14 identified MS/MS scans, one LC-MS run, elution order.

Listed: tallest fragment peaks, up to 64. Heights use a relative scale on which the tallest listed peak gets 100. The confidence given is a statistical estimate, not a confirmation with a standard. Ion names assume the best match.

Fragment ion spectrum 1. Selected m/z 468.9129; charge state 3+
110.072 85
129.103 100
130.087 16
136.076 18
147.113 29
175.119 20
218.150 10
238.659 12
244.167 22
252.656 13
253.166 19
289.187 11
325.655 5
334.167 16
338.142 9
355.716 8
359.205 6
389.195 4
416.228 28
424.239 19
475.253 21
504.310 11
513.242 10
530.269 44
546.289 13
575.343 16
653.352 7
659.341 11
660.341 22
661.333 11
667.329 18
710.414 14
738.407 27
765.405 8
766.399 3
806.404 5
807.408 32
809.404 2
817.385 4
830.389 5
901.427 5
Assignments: y1+ +R at 175.119, y3+ +PS at 359.205, y4+ +G at 416.228, y5+ +N at 530.269, y6+ +H at 667.329, y6++ at 334.167, y7+ +Y at 830.389, y8+ +A at 901.427, b4+ at 504.310, b4++ at 252.656, b5+ +A at 575.343, b6+ +Y at 738.407, y5-NH3+ at 513.242, y6-NH3++ at 325.655, b2-NH3+ at 253.166, a6+ at 710.414, Imm-H at 110.072, Imm-Y at 136.076
Leading candidate: LRPHAYHNGPSR
Match confidence: 99%
Other candidates: none found
Monoisotopic mass: 1403.7171 Da | Protein's organism: Mus musculus

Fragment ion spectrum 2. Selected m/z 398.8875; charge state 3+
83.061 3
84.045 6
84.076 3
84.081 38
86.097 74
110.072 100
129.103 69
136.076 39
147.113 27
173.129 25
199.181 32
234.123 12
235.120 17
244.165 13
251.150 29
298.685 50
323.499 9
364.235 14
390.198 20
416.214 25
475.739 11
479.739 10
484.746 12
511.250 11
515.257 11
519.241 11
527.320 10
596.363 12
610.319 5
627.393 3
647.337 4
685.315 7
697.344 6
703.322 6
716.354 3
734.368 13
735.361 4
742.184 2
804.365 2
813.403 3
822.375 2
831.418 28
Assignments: y1+ +K at 147.113, y4+ +GAD at 390.198, y5+ +E at 519.241, y6+ +K at 647.337, y7+ +S at 734.368, y8+ +P at 831.418, y8++ at 416.214, y9++ +H at 484.746, y9+++ at 323.499, b3+ +LLH at 364.235, y1-H2O+ at 129.103, y7-H2O+ at 716.354, y8-H2O+ at 813.403, y9-H2O++ at 475.739, a2+ at 199.181, internal HP at 235.120, internal LH at 251.150, Imm-E-H2O at 84.045, Imm-K-NH3 at 84.081, Imm-L/I at 86.097, Imm-H at 110.072
Leading candidate: LLHPSKEGADK
Match confidence: 99%
Other candidates: none found
Monoisotopic mass: 1193.6404 Da | Protein's organism: Mus musculus

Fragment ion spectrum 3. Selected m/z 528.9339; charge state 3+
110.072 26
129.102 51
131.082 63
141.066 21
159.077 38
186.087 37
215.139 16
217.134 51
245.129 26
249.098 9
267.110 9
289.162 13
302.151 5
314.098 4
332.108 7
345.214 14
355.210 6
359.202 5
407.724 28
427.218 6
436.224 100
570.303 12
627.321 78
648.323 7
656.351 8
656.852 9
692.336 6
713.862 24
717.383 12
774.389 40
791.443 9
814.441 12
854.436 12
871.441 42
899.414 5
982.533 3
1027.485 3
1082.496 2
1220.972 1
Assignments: y3+ +PTK at 345.214, y7+ at 717.383, y8+ +H at 854.436, y9+ +K at 982.533, y12++ +SEL at 656.351, y13++ +D at 713.862, b2+ +SA at 159.077, y1-H2O+ at 129.102, b2-H2O+ at 141.066, a2+ at 131.082, internal DSE-H2O at 314.098, internal DSE at 332.108, Imm-H at 110.072, y12++ isotope at 656.852
Leading candidate: SADSELKHSTPSPTK
Match confidence: 90%
Other candidates: none found
Monoisotopic mass: 1583.7791 Da | Protein's organism: Mus musculus

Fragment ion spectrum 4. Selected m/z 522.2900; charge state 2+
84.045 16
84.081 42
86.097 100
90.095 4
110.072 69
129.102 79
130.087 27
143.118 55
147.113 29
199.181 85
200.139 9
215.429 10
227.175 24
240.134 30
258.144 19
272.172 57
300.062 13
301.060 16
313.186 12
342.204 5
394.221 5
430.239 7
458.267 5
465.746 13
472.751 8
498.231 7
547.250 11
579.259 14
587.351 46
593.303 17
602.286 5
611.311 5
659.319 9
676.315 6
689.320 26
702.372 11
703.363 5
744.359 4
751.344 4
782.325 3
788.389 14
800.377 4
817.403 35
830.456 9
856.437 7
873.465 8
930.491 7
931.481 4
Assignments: y1+ +K at 147.113, y5+ at 587.351, y6+ +D at 702.372, y7+ +D at 817.403, y8+ +L at 930.491, y8++ at 465.746, b2+ +LL at 227.175, b3+ +D at 342.204, y1-H2O+ at 129.102, y1-NH3+ at 130.087, y2-NH3+ at 258.144, y7-NH3+ at 800.377, a2+ at 199.181, internal PSK at 313.186, Imm-Q-NH3 at 84.045, Imm-K-NH3 at 84.081, Imm-L/I at 86.097
Leading candidate: LLDDPSKQK
Match confidence: 99%
Other candidates: none found
Monoisotopic mass: 1042.5659 Da

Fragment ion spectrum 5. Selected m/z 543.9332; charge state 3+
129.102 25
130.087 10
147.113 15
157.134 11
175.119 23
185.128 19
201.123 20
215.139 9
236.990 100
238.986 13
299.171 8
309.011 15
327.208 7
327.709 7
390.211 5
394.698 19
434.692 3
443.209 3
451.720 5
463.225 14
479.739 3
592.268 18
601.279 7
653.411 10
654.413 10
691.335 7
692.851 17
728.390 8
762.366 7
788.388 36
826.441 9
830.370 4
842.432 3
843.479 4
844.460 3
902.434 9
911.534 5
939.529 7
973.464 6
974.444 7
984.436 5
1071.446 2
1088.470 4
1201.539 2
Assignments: y1+ +R at 175.119, y3+ +QS at 390.211, y7+ at 830.370, y9+ +GS at 974.444, y10+ +N at 1088.470, y11+ +L at 1201.539, y11++ at 601.279, y10-NH3+ at 1071.446, y11-H2O++ at 592.268, a2+ at 201.123
Leading candidate: VESLLNGSSESHQSR
Match confidence: 90%
Other candidates: none found
Monoisotopic mass: 1628.7754 Da
Likely interfering peptide: IANPVEGSSGR, charge 2, m/z 543.78; its peaks: b2+ at 185.128, b3+ at 299.171, y5+ at 463.225, y7+ at 691.335, y8+ at 788.388, y9+ at 902.434, y10+ at 973.464

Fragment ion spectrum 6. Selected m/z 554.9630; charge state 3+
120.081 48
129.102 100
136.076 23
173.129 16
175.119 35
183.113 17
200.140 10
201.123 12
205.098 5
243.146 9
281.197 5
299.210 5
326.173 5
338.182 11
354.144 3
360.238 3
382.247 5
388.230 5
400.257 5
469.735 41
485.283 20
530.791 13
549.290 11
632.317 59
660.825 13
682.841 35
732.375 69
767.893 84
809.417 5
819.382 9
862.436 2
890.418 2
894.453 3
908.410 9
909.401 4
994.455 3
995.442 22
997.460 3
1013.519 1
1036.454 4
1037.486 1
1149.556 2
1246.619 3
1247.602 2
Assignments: y1+ +R at 175.119, y7++ at 469.735, y10++ +PLD at 632.317, y11++ +T at 682.841, y12++ +V at 732.375, y13++ +A at 767.893, b2+ +KA at 200.140, b3+ +V at 299.210, b4+ +T at 400.257, y8-NH3+ at 1036.454, y9-NH3+ at 1149.556, b2-NH3+ at 183.113, b3-H2O+ at 281.197, b4-H2O+ at 382.247, precursor-NH3+++ at 549.290, internal VT-CO at 173.129, internal VT at 201.123, internal PLD at 326.173, Imm-F at 120.081
Leading candidate: KAVTPLDMNRFQSR
Match confidence: 90%
Other candidates: none found
Monoisotopic mass: 1661.8672 Da | Protein's organism: Mus musculus

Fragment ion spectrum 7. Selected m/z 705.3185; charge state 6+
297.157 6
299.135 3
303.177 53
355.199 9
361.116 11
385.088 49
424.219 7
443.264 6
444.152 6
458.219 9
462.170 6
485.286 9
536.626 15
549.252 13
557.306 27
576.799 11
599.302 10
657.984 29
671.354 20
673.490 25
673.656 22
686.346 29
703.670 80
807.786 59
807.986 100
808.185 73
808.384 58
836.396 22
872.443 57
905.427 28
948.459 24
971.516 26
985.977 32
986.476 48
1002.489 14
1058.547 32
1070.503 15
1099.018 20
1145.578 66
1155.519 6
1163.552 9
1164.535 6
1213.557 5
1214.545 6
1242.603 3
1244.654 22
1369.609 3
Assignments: y2+ +QR at 303.177, y14++ at 836.396, y16++ +YH at 986.476, y16+++ at 657.984, y18++ +PA at 1070.503, y19++ +G at 1099.018, y21++ +TQ at 1213.557, y31+++ at 1163.552, b3+ +NDM at 361.116, b4+ +T at 462.170, b4-H2O+ at 444.152
Leading candidate: NDMTYNYANRQNTGSATQGPAYHGVNRTDEMLHTDQR
Match confidence: 90%
Other candidates: none found
Monoisotopic mass: 4225.8679 Da | Protein's organism: Mus musculus
Likely interfering peptide: AGPAWMVTRNEGHEEKPLPPAQSQTQEGGPAAGK, charge 5, m/z 706.15; its peaks: b4+ at 297.157, y5+ at 443.264, y7+ at 557.306, y8+ at 686.346

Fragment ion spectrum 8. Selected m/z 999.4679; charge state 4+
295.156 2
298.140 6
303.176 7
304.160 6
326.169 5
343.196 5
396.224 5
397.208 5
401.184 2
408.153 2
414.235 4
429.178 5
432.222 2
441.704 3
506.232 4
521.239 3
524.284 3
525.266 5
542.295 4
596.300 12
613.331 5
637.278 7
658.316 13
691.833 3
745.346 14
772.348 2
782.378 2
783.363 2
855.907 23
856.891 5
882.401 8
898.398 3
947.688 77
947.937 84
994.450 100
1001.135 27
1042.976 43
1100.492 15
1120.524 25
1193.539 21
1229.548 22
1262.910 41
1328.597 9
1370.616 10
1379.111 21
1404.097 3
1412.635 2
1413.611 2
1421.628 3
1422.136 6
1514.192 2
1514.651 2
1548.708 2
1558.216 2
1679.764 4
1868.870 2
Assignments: y2+ +QR at 303.176, y3+ +E at 432.222, y5+ +PE at 658.316, y6+ +S at 745.346, y7+ +H at 882.401, y7++ at 441.704, y12++ at 691.833, y30++ at 1679.764, y34+++ at 1262.910, b5+ at 506.232, b6+ +M at 637.278, b11+ at 1193.539, b26++ at 1421.628, y14-NH3++ at 783.363, y28-H2O++ at 1558.216, b26-H2O++ at 1412.635, b29-NH3++ at 1548.708, b26++ isotope at 1422.136
Leading candidate: AHPAEMPKEDSTTFANREDSVVAETQLASHSPEEQR
Match confidence: 90%
Other candidates: none found
Monoisotopic mass: 3993.8399 Da | Protein's organism: Mus musculus

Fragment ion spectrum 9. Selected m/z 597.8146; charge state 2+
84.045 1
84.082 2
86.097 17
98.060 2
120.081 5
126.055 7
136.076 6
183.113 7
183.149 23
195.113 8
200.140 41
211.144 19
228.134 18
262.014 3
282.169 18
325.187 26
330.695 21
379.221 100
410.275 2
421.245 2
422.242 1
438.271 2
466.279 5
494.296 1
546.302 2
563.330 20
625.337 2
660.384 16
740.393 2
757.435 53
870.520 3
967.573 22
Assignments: y4+ at 494.296, y5+ +M at 625.337, b2+ +LN at 228.134, a2+ at 200.140, Imm-E-H2O at 84.045, Imm-K-NH3 at 84.082, Imm-L/I at 86.097, Imm-F at 120.081
Leading candidate: LNENVMVFTK
Match confidence: 90%
Other candidates: none found
Monoisotopic mass: 1193.6114 Da | Protein's organism: Mus musculus
Likely interfering peptide: NLPLPPPPPPR, charge 2, m/z 597.85; its peaks: b3+ at 325.187, b4+ at 438.271, y4+ at 466.279, y5+ at 563.330, y6+ at 660.384, y7+ at 757.435, y8+ at 870.520, y9+ at 967.573

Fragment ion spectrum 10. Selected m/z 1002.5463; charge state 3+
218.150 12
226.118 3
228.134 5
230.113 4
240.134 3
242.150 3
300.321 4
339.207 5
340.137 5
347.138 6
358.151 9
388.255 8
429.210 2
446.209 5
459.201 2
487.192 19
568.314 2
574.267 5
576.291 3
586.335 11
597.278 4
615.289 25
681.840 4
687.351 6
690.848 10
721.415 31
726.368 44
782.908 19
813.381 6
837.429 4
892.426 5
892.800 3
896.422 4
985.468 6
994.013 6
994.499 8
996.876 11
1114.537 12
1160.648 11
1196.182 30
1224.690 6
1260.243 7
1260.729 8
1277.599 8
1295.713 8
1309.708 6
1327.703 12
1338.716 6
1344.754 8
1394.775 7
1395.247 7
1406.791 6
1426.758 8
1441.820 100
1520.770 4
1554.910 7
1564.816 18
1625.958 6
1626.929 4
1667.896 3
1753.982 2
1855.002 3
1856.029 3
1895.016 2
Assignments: y2+ +AK at 218.150, y4+ +GI at 388.255, y11+ at 1160.648, y13+ +AI at 1344.754, y14+ +P at 1441.820, y14++ at 721.415, y15+ +I at 1554.910, y16+ +A at 1625.958, y17+ +Q at 1753.982, y23++ at 1196.182, y24++ +K at 1260.243, b3+ +HGY at 358.151, b4+ +E at 487.192, b5+ +K at 615.289, b7+ +PT at 813.381, b10++ +PIQ at 576.291, b12++ +TQ at 690.848, b13++ +A at 726.368, b14+ +I at 1564.816, b14++ at 782.908, b24++ at 1309.708, b3-H2O+ at 340.137, b5-H2O+ at 597.278, b8-H2O+ at 892.426, b12-H2O++ at 681.840, a4+ at 459.201, precursor-NH3+++ at 996.876, internal QT at 230.113, internal IQ at 242.150, internal QTQA at 429.210
Leading candidate: HGYEKPTPIQTQAIPAIMSGRDLIGIAK
Match confidence: 90%
Other candidates: none found
Monoisotopic mass: 3004.6168 Da | Protein's organism: Mus musculus

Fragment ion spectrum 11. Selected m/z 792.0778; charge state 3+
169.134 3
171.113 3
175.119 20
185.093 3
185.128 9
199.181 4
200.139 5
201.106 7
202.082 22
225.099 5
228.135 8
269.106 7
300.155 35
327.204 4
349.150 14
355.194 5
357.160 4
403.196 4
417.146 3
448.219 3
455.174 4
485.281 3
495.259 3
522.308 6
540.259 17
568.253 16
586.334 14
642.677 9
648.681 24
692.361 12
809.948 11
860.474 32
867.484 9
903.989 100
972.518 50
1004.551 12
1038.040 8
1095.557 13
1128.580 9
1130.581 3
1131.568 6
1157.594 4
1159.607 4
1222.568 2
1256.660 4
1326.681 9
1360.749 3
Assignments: y1+ +R at 175.119, y4+ +YIA at 522.308, y13++ at 809.948, y14++ +T at 860.474, y15++ +S at 903.989, y16++ +H at 972.518, y17++ +M at 1038.040, y17+++ at 692.361, y18++ +D at 1095.557, b2+ +LA at 185.128, b3+ +D at 300.155, b5+ +MH at 568.253, a5+ at 540.259, internal HS at 225.099, internal MH at 269.106, internal ADMH at 455.174
Leading candidate: LADMHSTEISLQQRLEYIAR
Match confidence: 90%
Other candidates: none found
Monoisotopic mass: 2373.2111 Da | Protein's organism: Mus musculus

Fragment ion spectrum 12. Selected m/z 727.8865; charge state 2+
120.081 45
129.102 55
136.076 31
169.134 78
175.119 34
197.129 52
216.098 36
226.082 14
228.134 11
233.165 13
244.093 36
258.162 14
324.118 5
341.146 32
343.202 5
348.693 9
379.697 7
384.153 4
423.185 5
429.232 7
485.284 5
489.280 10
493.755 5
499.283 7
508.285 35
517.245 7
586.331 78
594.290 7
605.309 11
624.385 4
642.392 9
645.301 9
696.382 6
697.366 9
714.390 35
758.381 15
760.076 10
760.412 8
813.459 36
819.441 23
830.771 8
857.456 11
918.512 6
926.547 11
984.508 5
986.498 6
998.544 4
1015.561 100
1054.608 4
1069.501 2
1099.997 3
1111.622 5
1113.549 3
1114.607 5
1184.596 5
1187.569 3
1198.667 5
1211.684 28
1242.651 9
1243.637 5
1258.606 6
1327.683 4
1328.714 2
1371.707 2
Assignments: y1+ +R at 175.119, y5+ at 605.309, y7+ +TL at 819.441, y8+ +V at 918.512, y9+ +P at 1015.561, y9++ at 508.285, y11+ +PV at 1211.684, b2+ +NE at 244.093, b3+ +P at 341.146, y4-NH3+ at 517.245, y9-NH3+ at 998.544, y9-H2O++ at 499.283, b2-H2O+ at 226.082, b3-NH3+ at 324.118, b4-NH3+ at 423.185, a2+ at 216.098
Leading candidate: NEPVPVTLAMVER
Match confidence: 99%
Other candidates: none found
Monoisotopic mass: 1453.7599 Da | Protein's organism: Mus musculus

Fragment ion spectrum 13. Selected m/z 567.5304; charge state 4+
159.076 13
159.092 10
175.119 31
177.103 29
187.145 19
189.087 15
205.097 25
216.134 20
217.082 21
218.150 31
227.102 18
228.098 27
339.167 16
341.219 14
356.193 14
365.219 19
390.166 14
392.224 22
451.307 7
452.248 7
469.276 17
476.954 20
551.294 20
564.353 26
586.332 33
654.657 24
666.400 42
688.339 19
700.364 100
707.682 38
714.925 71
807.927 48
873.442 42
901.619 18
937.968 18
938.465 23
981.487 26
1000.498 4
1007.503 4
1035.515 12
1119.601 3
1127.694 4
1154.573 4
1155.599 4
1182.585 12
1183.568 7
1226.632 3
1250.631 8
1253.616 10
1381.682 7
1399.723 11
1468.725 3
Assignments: y2+ +AK at 218.150, y3+ +F at 365.219, y10+ at 1155.599, y12+ +PF at 1399.723, y12++ at 700.364, y14++ +SK at 807.927, y15++ +M at 873.442, y16++ +E at 937.968, y17++ +S at 981.487, y17+++ at 654.657, y18+++ +T at 688.339, b2+ +FG at 205.097, b12+ at 1381.682, a2+ at 177.103, internal GT at 159.076, internal TS at 189.087, internal SK at 216.134, internal SE at 217.082, y16++ isotope at 938.465
Leading candidate: FGTSEMSKPFRIGFEGMFAK
Match confidence: 99%
Other candidates: none found
Monoisotopic mass: 2266.0915 Da | Protein's organism: Mus musculus

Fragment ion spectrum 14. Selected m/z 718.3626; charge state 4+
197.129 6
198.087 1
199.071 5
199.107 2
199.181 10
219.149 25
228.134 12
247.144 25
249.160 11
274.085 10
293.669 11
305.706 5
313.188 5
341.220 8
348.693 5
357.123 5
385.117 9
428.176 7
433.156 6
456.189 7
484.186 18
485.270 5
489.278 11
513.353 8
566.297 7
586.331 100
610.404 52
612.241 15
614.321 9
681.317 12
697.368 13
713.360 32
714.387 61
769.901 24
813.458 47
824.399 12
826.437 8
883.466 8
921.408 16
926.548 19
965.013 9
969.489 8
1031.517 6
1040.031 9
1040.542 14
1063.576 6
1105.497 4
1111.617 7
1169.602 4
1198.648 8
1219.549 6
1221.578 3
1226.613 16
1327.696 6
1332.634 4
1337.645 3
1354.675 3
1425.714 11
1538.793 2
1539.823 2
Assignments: y4+ at 513.353, y5+ +P at 610.404, y5++ at 305.706, y9+ at 1169.602, y10+ +G at 1226.613, y11+ +Q at 1354.675, y12+ +A at 1425.714, y12++ at 713.360, y13+ +I at 1538.793, y13++ at 769.901, y14++ +L at 826.437, y15++ +N at 883.466, y18++ +PSE at 1040.031, b2+ +VF at 247.144, b10+ at 1105.497, b11+ +N at 1219.549, b12+ +L at 1332.634, y11-NH3+ at 1337.645, y18-NH3++ at 1031.517, a2+ at 219.149, internal IAQ at 313.188, internal NLI at 341.220, internal PSEN at 428.176, internal TDTD at 433.156, y18++ isotope at 1040.542
Leading candidate: VFLTDTDPSENLIAQGEDEWPPLRK
Match confidence: 99%
Other candidates: none found
Monoisotopic mass: 2869.4134 Da | Protein's organism: Mus musculus

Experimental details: The sample was sourced from Mus musculus. Sample conditions: material: nuclear extract; extract: GFP-trap immunoprecipitate. Proteins were digested with trypsin. Spectra were acquired by HCD fragmentation; the instrument was Q Exactive HF-X.